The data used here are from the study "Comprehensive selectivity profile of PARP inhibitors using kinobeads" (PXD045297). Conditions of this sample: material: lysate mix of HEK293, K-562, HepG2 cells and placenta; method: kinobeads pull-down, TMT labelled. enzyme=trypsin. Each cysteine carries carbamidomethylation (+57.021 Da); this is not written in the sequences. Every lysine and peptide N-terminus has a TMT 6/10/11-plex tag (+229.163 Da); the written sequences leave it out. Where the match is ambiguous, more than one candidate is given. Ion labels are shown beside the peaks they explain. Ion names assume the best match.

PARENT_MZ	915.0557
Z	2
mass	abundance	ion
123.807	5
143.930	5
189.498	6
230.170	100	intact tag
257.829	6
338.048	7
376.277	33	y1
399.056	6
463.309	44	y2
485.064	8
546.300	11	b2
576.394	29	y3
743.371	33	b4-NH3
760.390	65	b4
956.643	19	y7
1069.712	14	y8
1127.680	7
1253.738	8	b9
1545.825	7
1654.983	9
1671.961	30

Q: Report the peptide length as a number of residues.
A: 12 residues.

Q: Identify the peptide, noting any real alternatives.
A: CRVDLPLAVLSK
Probability: 99%
Could also be: n/a